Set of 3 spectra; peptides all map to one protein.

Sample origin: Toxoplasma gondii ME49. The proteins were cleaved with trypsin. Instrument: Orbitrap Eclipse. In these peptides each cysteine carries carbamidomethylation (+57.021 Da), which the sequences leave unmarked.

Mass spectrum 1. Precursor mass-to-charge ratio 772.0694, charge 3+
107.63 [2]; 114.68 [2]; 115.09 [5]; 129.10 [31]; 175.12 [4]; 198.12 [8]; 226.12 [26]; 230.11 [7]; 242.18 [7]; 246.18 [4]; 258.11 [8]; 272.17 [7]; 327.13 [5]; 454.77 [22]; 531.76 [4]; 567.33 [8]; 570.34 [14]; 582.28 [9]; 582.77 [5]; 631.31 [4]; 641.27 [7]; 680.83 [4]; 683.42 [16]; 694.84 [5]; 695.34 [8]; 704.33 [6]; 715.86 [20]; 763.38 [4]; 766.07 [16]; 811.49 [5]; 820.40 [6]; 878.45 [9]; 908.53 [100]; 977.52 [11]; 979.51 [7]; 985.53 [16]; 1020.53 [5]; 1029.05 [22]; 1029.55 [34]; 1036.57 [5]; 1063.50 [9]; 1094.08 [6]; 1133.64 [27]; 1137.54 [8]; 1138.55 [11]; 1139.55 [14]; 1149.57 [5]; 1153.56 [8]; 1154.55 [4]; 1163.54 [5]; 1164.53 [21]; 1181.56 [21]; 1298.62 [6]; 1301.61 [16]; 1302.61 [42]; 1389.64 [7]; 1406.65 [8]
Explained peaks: y8 908.53 | y18^2 13C 1029.55 | y10 1133.64 | int(PQ) 226.12 | y8^2 454.77 | y18^2 1029.05 | b10 1181.56 | b10-NH3 1164.53 | y6 683.42 | y17^2 985.53 | precursor-H2O^3 766.07 | y5 570.34 | b10-H2O^2 582.28 | int(PQ-CO) 198.12 | b12 1406.65 | b2 258.11 | b6 695.34 | y10^2 567.33 | a10 1153.56 | b12-NH3 1389.64 | y2 272.17 | a2 230.11 | b10-NH3^2 582.77 | y18-NH3^2 1020.53 | b3-H2O 327.13 | b10-H2O 1163.54 | y7 811.49 | y1 175.12 | b9-H2O^2 531.76
Best hit: QESPPRQEQTPQPQLGQLPR
Confidence: 99%

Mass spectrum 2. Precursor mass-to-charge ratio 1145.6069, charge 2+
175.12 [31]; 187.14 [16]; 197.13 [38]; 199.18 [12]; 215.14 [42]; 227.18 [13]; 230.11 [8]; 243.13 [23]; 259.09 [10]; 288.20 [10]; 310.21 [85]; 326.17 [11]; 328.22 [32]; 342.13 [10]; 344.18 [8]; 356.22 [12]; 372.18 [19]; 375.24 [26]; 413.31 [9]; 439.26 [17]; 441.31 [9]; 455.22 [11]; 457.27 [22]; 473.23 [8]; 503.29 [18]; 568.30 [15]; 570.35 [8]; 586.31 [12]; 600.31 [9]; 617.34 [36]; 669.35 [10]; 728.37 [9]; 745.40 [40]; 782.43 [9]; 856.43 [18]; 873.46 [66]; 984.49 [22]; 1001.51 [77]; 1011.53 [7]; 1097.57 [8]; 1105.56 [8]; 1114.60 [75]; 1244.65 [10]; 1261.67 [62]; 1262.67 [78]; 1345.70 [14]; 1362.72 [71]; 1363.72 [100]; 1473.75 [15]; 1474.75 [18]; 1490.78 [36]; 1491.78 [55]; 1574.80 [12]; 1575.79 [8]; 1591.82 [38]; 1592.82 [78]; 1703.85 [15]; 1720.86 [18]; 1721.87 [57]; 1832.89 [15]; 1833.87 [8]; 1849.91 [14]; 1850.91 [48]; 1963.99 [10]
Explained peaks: y11 13C 1363.72 | b3-H2O 310.21 | y10 13C 1262.67 | y8 1001.51 | y9 1114.60 | y11 1362.72 | y7 873.46 | y10 1261.67 | y12 13C 1491.78 | b2 215.14 | y6 745.40 | y13 1591.82 | b2-H2O 197.13 | y12 1490.78 | y5 617.34 | b3 328.22 | y1 175.12 | y3 375.24 | int(LE) 243.13 | y8-NH3 984.49 | int(TLLE) 457.27 | int(LEE) 372.18 | y12-NH3 13C 1474.75 | y14 1720.86 | y7-NH3 856.43 | y4 503.29 | a2 187.14 | y14-NH3 1703.85 | y12-NH3 1473.75 | y15-NH3 1832.89 | y15 1849.91 | y11-NH3 1345.70 | int(LL) 227.18 | y13-NH3 1574.80 | int(LL-CO) 199.18 | int(LLE) 356.22 | y10-NH3 1244.65 | y2 288.20 | int(EE) 259.09 | a4 413.31 | y6-NH3 728.37 | y5-NH3 600.31 | b4 441.31 | b7-H2O 782.43 | int(TQ) 230.11 | b5 570.35 | y9-NH3 1097.57 | b9-H2O 1011.53
Best hit: ITLLEETQTFLQQQNQSLR
Confidence: 99%

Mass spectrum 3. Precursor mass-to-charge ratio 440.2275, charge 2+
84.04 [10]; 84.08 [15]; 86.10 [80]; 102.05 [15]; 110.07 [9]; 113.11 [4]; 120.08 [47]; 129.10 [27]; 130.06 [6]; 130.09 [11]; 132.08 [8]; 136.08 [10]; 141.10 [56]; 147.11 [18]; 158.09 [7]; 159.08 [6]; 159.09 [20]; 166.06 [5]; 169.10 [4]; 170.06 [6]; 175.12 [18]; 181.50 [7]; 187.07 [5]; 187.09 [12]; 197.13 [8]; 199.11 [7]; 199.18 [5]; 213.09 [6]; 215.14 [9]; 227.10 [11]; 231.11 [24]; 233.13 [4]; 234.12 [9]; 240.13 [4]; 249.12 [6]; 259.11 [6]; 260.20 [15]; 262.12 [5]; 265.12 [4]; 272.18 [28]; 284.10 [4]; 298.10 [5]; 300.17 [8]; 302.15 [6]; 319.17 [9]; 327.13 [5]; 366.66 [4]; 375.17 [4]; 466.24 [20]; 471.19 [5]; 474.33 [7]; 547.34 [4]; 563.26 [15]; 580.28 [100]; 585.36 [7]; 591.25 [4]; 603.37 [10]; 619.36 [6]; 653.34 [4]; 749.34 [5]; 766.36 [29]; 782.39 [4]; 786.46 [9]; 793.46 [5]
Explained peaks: y5 580.28 | imm. L/I 86.10 | imm. F 120.08 | y6 766.36 | a2 272.18 | imm. W 159.09 | y4 466.24 | y1 175.12 | y5-NH3 563.26 | int(NF-CO) 234.12 | y3 319.17 | b2 300.17 | y1-NH3 158.09 | y3-NH3 302.15 | int(NF) 262.12 | y6-NH3 749.34 | y6-NH3^2 375.17
Best hit: LWNFSGR
Confidence: 99%

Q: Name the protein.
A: KH domain protein (TGME49_280370, S8GMW2).

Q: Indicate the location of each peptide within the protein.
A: QESPPRQEQTPQPQLGQLPR (102-121), LWNFSGR (171-177), ITLLEETQTFLQQQNQSLR (355-373).

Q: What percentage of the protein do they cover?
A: The peptides include 46 of the 665 residues of the protein (7%).